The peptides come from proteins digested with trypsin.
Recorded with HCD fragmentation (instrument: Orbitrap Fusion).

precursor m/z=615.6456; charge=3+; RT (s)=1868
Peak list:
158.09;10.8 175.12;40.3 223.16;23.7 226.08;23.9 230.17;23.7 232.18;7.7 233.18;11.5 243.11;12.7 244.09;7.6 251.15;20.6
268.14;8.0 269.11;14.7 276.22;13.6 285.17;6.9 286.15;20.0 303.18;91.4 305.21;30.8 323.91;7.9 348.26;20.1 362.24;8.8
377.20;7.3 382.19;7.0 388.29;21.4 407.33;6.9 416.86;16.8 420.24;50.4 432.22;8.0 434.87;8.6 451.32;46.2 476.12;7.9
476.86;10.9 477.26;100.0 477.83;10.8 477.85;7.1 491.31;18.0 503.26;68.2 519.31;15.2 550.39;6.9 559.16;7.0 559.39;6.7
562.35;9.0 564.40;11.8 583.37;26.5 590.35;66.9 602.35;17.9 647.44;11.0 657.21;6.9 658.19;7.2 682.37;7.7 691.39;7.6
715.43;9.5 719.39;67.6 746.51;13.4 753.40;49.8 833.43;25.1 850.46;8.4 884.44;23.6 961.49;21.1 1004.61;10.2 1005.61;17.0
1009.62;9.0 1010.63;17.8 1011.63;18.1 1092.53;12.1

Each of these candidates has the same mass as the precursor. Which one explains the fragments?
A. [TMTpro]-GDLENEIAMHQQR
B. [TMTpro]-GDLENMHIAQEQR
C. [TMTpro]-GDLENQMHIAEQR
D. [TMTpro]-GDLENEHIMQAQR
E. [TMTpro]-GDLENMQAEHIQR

Choice C ([TMTpro]-GDLENQMHIAEQR). b and y ions matched: 7 for A, 8 for B, 14 for C, 7 for D and 11 for E.

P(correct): 99%
Ion assignments: {"y1-NH3": 158.09, "y1": 175.12, "HI-CO internal": 223.16, "EN-H2O internal": 226.08, "NQ internal": 243.11, "EN internal": 244.09, "HI internal": 251.15, "MH internal": 269.11, "y2-H2O": 285.17, "y2-NH3": 286.15, "y2": 303.18, "intact tag": 305.21, "b1": 362.24, "y6 2+": 377.20, "MHI internal": 382.19, "y3": 432.22, "b2": 477.26, "y4": 503.26, "a3": 562.35, "b3": 590.35, "a4": 691.39, "b4": 719.39, "y6": 753.40, "b5": 833.43, "y7": 884.44, "b6": 961.49, "b7": 1092.53}